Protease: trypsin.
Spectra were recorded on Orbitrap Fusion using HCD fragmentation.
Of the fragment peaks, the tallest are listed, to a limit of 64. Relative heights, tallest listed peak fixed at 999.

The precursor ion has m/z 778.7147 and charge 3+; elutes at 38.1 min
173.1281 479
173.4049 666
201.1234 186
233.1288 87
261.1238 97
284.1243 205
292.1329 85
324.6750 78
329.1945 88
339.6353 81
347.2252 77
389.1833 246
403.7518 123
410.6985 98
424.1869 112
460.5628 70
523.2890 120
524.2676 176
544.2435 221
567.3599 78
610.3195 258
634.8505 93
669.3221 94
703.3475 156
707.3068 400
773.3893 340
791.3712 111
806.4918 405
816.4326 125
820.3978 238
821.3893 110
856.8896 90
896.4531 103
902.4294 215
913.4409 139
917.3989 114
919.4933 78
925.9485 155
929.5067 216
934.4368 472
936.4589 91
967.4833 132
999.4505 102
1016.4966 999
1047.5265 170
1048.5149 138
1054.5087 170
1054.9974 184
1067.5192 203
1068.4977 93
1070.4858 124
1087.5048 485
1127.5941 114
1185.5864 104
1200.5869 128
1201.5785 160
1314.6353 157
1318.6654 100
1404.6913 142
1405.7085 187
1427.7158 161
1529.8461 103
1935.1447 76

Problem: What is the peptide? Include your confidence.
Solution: {"TVPADPYYLNLANEYSYNVK": "99%"}

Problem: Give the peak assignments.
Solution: y4 = 523.2890; y5 = 610.3195; y6 = 773.3893; y7 = 902.4294; y9 = 1087.5048; y10 = 1200.5869; y11 = 1314.6353; y12 = 1427.7158; y15²⁺ = 925.9485; y18²⁺ = 1067.5192; b2 = 201.1234; b12 = 1318.6654; y8-NH3 = 999.4505; y9-NH3 = 1070.4858; a2 = 173.1281; int(PAD) = 284.1243; int(PYY) = 424.1869; int(PADPY) = 544.2435; int(PADPYY) = 707.3068

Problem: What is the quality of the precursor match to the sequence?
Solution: Using the theoretical m/z of 778.7145, one obtains an error of +0.3 ppm.

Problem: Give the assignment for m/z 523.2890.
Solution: m/z 523.2890, ion y4, the last 4 residues (YNVK), charge 1+.

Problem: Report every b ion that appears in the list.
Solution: b2 and b12.